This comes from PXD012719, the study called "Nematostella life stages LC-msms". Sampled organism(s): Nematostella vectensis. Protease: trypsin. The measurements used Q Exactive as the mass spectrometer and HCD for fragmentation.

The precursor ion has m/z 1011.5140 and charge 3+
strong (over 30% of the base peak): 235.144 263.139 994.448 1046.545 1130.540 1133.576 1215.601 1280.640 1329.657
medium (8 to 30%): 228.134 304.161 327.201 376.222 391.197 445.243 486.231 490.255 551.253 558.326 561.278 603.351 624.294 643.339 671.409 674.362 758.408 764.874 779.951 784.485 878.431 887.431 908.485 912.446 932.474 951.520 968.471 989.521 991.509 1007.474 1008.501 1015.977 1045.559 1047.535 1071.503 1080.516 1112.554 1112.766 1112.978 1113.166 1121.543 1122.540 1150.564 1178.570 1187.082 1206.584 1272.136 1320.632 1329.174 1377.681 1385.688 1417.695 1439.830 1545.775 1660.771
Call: VYLNLGLTQQELDQHFSGPAFLAWER 0.99
Modifications: none
Backbone bonds with an ion: 18 of 25
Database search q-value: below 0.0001
Neutral mass: 3031.520 Da
Order not fixed by the main ion series: V1-Y2, N4-L5, T8-Q9, Q10-E11, P19-F21, E25-R26
Ions assigned:
304.161 → y2
561.278 → y4
674.362 → y5
989.521 → y8
1046.545 → y9
1133.576 → y10
1280.640 → y11
1417.695 → y12
1545.775 → y13
1660.771 → y14
887.431 → y15²⁺
1015.977 → y17²⁺
1130.540 → y19²⁺
1187.082 → y20²⁺
1215.601 → y21²⁺
1329.174 → y23²⁺
1385.688 → y24²⁺
263.139 → b2
376.222 → b3
603.351 → b5
1272.136 → b23²⁺
764.874 → y13-NH3²⁺
878.431 → y15-H2O²⁺
1007.474 → y17-NH3²⁺
1071.503 → y18-NH3²⁺
1121.543 → y19-H2O²⁺
1178.570 → y20-NH3²⁺
1206.584 → y21-H2O²⁺
1320.632 → y23-NH3²⁺
643.339 → b6-NH3
235.144 → a2
228.134 → int LN
391.197 → int YLN